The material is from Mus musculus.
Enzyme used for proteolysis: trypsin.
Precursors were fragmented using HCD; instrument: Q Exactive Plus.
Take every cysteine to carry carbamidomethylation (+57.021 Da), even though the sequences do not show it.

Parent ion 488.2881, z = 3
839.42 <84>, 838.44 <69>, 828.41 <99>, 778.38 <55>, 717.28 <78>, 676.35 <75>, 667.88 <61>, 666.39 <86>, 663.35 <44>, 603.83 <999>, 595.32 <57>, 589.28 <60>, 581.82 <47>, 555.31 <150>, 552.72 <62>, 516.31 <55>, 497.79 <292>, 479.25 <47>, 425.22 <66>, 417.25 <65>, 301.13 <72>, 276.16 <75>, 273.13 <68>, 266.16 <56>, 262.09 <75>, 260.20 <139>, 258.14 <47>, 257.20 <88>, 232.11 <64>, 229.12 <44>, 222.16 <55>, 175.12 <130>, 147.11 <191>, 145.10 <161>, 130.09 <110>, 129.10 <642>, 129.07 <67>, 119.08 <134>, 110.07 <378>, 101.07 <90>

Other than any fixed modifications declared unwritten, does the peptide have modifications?
Modified: yes (deamidation on N4).

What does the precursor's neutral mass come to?
The value is 1461.842 Da, the product of (m/z − 1.00728) and 3.

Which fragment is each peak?
175.12 y1 +R | 666.39 y6 | 497.79 y9++ +ATR | 555.31 y10++ +N[Deamidated] | 603.83 y11++ +P | 667.88 y12++ +K | 257.20 b2 +KK | 129.10 b2++ | 595.32 y11-NH3++

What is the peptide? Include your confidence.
{"KKPN[Deamidated]ATRPVTPPR": 0.99}

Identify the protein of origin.
Serine/threonine-protein phosphatase PP1-gamma catalytic subunit (Ppp1cc, P63087), residues 302 to 314.

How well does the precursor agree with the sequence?
Error in ppm: +0.6 (calculated m/z 488.2878).

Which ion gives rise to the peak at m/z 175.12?
The ion observed at m/z 175.12 is y1. It represents the last residue (R), charge 1+.

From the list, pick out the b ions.
b2.